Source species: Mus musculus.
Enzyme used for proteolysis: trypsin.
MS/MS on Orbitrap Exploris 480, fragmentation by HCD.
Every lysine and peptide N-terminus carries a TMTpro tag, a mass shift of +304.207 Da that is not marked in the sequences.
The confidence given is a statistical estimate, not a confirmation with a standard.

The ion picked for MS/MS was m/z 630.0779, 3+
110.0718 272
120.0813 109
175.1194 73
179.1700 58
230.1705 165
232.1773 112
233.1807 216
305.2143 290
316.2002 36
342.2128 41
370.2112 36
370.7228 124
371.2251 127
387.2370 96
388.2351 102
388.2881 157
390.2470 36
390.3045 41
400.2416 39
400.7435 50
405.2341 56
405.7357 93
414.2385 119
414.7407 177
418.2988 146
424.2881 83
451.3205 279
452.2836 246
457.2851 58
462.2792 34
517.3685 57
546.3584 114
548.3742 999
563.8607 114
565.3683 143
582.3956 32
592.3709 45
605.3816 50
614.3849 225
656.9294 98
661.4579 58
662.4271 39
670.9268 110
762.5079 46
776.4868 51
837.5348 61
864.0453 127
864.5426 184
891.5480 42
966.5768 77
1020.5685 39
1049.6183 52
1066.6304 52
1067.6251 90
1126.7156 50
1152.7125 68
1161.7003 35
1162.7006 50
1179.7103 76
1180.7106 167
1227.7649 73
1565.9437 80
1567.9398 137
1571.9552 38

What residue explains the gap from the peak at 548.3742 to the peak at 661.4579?
A residue mass of 113.0841, that of leucine or isoleucine (L/I), matches the observed gap of 113.0837.

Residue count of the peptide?
8 amino acid residues.

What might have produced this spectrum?
1) FLKETIPK | 99%

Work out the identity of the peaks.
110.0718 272 unknown
120.0813 109 imm F
175.1194 73 unknown
179.1700 58 unknown
230.1705 165 unknown
232.1773 112 unknown
233.1807 216 unknown
305.2143 290 tag ion
316.2002 36 unknown
342.2128 41 unknown
370.2112 36 unknown
370.7228 124 unknown
371.2251 127 unknown
387.2370 96 unknown
388.2351 102 unknown
388.2881 157 unknown
390.2470 36 unknown
390.3045 41 unknown
400.2416 39 unknown
400.7435 50 unknown
405.2341 56 unknown
405.7357 93 unknown
414.2385 119 unknown
414.7407 177 unknown
418.2988 146 unknown
424.2881 83 a1
451.3205 279 y1
452.2836 246 b1
457.2851 58 unknown
462.2792 34 unknown
517.3685 57 unknown
546.3584 114 unknown
548.3742 999 y2
563.8607 114 b4++
565.3683 143 b2
582.3956 32 unknown
592.3709 45 unknown
605.3816 50 b5-H2O++
614.3849 225 b5++
656.9294 98 unknown
661.4579 58 y3
662.4271 39 y6++
670.9268 110 b6++
762.5079 46 y4
776.4868 51 internal-LKET
837.5348 61 unknown
864.0453 127 unknown
864.5426 184 unknown
891.5480 42 y5
966.5768 77 unknown
1020.5685 39 unknown
1049.6183 52 unknown
1066.6304 52 unknown
1067.6251 90 unknown
1126.7156 50 b4
1152.7125 68 unknown
1161.7003 35 unknown
1162.7006 50 unknown
1179.7103 76 unknown
1180.7106 167 unknown
1227.7649 73 b5
1565.9437 80 unknown
1567.9398 137 unknown
1571.9552 38 unknown

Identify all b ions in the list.
b1, b2, b4, b5 and b6.